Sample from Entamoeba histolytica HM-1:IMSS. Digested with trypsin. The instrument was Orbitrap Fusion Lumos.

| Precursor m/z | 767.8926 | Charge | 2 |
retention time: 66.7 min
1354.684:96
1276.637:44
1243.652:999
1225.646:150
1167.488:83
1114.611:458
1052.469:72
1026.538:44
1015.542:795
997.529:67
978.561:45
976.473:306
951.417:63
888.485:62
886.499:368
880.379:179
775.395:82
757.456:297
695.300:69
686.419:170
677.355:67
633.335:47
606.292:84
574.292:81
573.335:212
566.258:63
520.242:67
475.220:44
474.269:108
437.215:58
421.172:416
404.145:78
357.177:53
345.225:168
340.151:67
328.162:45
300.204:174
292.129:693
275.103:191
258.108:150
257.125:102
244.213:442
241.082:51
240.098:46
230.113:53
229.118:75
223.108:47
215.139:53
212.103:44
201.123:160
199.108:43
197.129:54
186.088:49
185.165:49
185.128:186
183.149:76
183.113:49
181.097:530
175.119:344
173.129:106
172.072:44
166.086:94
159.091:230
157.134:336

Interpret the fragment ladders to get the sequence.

Since the precursor at m/z 767.8926 has charge 2+, its neutral mass is 1533.771 Da.

y ladder as read from the C-terminus, with water plus a proton (19.018) as the base:
y1 175.119: +156.101 = R
y3 345.225: +170.106 = a gap that may be A + V, or G + L/I (this step gives no order)
y4 474.269: +129.044 = E
y5 573.335: +99.066 = V
y6 686.419: +113.084 = L/I
y7 757.456: +71.037 = A
y8 886.499: +129.043 = E
y9 1015.542: +129.043 = E
y10 1114.611: +99.069 = V
y11 1243.652: +129.041 = E
Intact peptide (MH+) less the final y ion: 291.13 = a gap that may be Q + Y (this step gives no order)

Here is the b series, read from the N-terminus and starting from a proton (1.007):
b2 292.129: +291.122 = a gap that may be Q + Y (this step gives no order)
b3 421.172: +129.043 = E
b4 520.242: +99.070 = V

That gives [291.122]EVEEALVE[170.106]R; these steps do not settle the rest. L is written for L/I.

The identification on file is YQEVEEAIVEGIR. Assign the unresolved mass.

291.122 Da is YQ, whose residues add up to 291.122.
170.106 Da is GI, whose residues add up to 170.106.
The whole peptide comes to 1533.767 Da, against 1533.771 measured.

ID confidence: 99%
Fragment matches:
ion	m/z
internal-AI-28	157.13
y1	175.12
internal-AI	185.13
internal-EV-28	201.12
internal-EV	229.12
internal-QE-28	230.11
internal-QE-18	240.10
internal-QE	258.11
b2-17	275.10
b2	292.13
y3	345.23
internal-QEV	357.18
b3-17	404.15
b3	421.17
y4	474.27
b4	520.24
y5	573.34
y12-18^2	677.36
y6	686.42
y7	757.46
y8	886.50
y9-18	997.53
y9	1015.54
y10	1114.61
y11-18	1225.65
y11	1243.65
y12-17	1354.68